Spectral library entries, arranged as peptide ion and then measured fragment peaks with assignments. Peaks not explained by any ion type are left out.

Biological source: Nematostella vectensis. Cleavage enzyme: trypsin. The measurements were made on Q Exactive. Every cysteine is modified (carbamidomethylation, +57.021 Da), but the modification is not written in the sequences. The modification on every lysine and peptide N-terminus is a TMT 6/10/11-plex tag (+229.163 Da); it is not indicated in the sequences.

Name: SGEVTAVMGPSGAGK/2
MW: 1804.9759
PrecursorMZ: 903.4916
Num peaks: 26
230.17 100 intact tag
317.20 21 b1
376.27 30 y1
433.30 36 y2
475.27 13 a3
503.26 74 b3
504.33 16 y3
561.35 23 y4
574.34 16 a4
602.33 42 b4
685.37 8 b5-H2O
703.38 48 b5
745.44 50 y6
756.40 13 b6-H2O
774.42 78 b6
802.46 87 y7
845.49 8 a7
873.48 87 b7
894.49 30 parent-H2O²⁺
933.50 83 y8
1004.52 44 b8
1032.57 38 y9
1061.54 27 b9
1103.60 25 y10
1204.65 34 y11
1303.72 13 y12
Match confidence: 99%

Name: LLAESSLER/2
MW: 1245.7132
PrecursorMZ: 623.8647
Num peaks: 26
102.05 11 E immonium
112.09 11 R-NH3 immonium
158.09 11 y1-NH3
175.12 100 y1
230.17 78 intact tag
243.13 4 LE internal
287.13 11 y2-NH3
315.26 25 a1
343.25 44 b1
456.34 20 b2
527.37 19 b3
591.31 26 y5
614.86 15 parent-H2O²⁺
628.42 4 a4
656.42 26 b4
720.35 9 y6
725.44 6 b5-H2O
743.45 17 b5
791.39 23 y7
802.48 7 a6
812.47 19 b6-H2O
830.48 32 b6
904.47 39 y8
925.55 7 b7-H2O
943.56 10 b7
1072.61 16 b8
Match confidence: 99%

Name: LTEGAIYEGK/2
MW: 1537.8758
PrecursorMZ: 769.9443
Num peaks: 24
136.08 7 Y immonium
230.17 100 intact tag
315.26 18 a1
343.25 30 b1
376.27 15 y1
433.30 35 y2
444.30 14 b2
545.35 6 a3
562.34 14 y3
573.34 17 b3
630.36 13 b4
673.41 9 a5
701.40 31 b5
725.40 31 y4
760.94 10 parent-H2O²⁺
786.49 6 a6
814.48 22 b6
838.48 12 y5
909.52 5 y6
966.54 20 y7
977.55 10 b7
1095.58 9 y8
1106.59 13 b8
1196.63 22 y9
Match confidence: 99%

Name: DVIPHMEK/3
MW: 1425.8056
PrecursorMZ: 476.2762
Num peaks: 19
104.05 4 M immonium
110.07 29 H immonium
207.12 14 PH-CO internal
230.17 20 intact tag
235.12 15 PH internal
345.20 15 b1
376.27 22 y1
416.27 11 a2
444.26 52 b2
487.31 4 y2-H2O
505.32 36 y2
529.35 7 a3
557.35 100 b3
636.36 49 y3
654.40 6 b4
763.46 9 a5
773.42 21 y4
791.46 12 b5
870.47 14 y5
Match confidence: 99%